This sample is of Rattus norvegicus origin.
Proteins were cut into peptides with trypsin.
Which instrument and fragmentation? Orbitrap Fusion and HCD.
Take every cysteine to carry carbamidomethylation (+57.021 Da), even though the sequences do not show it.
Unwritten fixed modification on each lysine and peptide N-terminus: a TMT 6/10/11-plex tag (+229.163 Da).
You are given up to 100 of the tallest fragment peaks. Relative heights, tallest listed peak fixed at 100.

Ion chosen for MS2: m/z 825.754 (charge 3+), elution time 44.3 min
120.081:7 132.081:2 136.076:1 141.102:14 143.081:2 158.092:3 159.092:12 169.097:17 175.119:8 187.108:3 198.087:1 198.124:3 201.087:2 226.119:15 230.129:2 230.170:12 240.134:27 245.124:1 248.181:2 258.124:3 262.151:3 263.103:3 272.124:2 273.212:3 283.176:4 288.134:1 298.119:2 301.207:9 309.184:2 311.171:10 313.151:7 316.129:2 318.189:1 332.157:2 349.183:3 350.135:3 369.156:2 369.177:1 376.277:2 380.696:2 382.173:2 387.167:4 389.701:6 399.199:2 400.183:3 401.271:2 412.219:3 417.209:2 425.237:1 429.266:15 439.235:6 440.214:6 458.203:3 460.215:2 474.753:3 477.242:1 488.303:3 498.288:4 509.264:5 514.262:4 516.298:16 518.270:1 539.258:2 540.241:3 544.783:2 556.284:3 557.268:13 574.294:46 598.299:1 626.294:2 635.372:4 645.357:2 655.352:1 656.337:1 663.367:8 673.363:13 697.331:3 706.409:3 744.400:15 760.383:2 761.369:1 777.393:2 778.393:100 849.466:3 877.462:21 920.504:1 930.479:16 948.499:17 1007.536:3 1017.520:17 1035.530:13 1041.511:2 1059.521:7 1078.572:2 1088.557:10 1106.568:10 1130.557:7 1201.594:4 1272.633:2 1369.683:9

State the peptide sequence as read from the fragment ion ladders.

The precursor, m/z 825.754 with charge state 3+, has neutral mass 2474.240 Da.

y series (read from the C-terminus; start 19.018, water plus a proton):
y1 175.119: +156.101 = R
y2 262.151: +87.032 = S
y3 349.183: +87.032 = S
y4 477.242: +128.059 = Q
y5 574.294: +97.052 = P
y6 673.363: +99.069 = V
y7 744.400: +71.037 = A
y8 930.479: +186.079 = W
y9 1059.521: +129.042 = E
y10 1130.557: +71.036 = A
y11 1201.594: +71.037 = A
y12 1272.633: +71.039 = A
y13 1369.683: +97.050 = P
From: last y ion; to: whole peptide (MH+); difference: 1105.56 = a gap that this step does not resolve

For the b series, read from the N-terminus and start from a proton (1.007):
b1 301.207: +300.200 = A with the terminal +229.16
b2 429.266: +128.059 = Q
b3 516.298: +87.032 = S
b4 663.367: +147.069 = F
b5 778.393: +115.026 = D
b6 877.462: +99.069 = V
b7 948.499: +71.037 = A
b8 1035.530: +87.031 = S
b9 1106.568: +71.038 = A

The peptide in the match is AQSFDVASAPAAAEWAVPQSSR, at 2474.239 Da by calculation.

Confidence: 99%
Peak annotations: 120.08 = imm. F; 141.10 = internal AP-CO; 143.08 = internal AA; 158.09 = y1-NH3; 159.09 = imm. W; 169.10 = internal AP; 175.12 = y1; 198.12 = internal PQ-CO; 201.09 = internal AE; 226.12 = internal PQ; 230.13 = internal WA-CO; 230.17 = cleaved tag; 240.13 = internal APA; 245.12 = y2-NH3; 258.12 = internal WA; 262.15 = y2; 263.10 = internal FD; 272.12 = internal AAE; 273.21 = a1; 288.13 = internal EW-CO; 298.12 = internal EW-H2O; 301.21 = b1; 311.17 = internal APAA; 313.15 = internal PQS; 316.13 = internal EW; 332.16 = y3-NH3; 349.18 = y3; 350.14 = internal SFD; 369.16 = internal AEW-H2O; 387.17 = internal AEW; 400.18 = internal PQSS; 401.27 = a2; 412.22 = internal VPQS; 429.27 = b2; 440.21 = internal PAAAE; 458.20 = internal AAEW; 460.22 = y4-NH3; 477.24 = y4; 488.30 = a3; 498.29 = b3-H2O; 516.30 = b3; 556.28 = y5-H2O; 557.27 = y5-NH3; 574.29 = y5; 626.29 = internal PAAAEW; 635.37 = a4; 645.36 = b4-H2O; 655.35 = y6-H2O; 656.34 = y6-NH3; 663.37 = b4; 673.36 = y6; 744.40 = y7; 760.38 = b5-H2O; 761.37 = b5-NH3; 778.39 = b5; 849.47 = a6; 877.46 = b6; 920.50 = a7; 930.48 = y8; 948.50 = b7; 1007.54 = a8; 1017.52 = b8-H2O; 1035.53 = b8; 1041.51 = y9-H2O; 1059.52 = y9; 1078.57 = a9; 1088.56 = b9-H2O; 1106.57 = b9; 1130.56 = y10; 1201.59 = y11; 1272.63 = y12; 1369.68 = y13